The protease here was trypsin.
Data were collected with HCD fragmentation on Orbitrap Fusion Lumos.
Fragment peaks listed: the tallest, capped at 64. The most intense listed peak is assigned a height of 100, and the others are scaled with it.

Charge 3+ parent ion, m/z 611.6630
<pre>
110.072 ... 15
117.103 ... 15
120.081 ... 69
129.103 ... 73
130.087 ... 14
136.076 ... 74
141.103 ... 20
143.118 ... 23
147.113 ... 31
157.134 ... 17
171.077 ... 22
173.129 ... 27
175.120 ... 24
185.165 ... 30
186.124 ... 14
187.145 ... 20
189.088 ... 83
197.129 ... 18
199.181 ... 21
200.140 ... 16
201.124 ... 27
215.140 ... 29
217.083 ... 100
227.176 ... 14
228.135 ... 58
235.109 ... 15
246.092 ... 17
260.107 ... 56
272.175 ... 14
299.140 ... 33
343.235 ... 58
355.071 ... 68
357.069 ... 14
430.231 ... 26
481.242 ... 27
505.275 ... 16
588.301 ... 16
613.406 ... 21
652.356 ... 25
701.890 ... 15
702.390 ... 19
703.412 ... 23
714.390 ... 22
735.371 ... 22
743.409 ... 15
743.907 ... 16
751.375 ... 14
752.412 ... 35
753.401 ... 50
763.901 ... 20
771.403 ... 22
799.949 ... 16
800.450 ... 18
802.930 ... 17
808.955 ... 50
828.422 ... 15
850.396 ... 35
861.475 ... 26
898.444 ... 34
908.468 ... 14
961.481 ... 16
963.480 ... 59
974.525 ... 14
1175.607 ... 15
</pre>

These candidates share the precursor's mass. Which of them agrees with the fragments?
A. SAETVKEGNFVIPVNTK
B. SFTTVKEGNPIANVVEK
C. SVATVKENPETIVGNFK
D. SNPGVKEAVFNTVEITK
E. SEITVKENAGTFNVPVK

SEITVKENAGTFNVPVK (E).

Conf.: 99%
Assignments:
217.083 → b2
189.088 → a2
129.103 → y1-18
120.081 → imm. F
343.235 → y3
808.955 → y15(2+)
752.412 → y14(2+)
147.113 → y1
861.475 → y8
652.356 → y12(2+)
703.412 → y6
702.390 → y13(2+) iso1
800.450 → y15-17(2+)
799.949 → y15-18(2+)
743.907 → y14-17(2+)
588.301 → y11(2+)
701.890 → y13(2+)
1175.607 → y11
743.409 → y14-18(2+)
130.087 → y1-17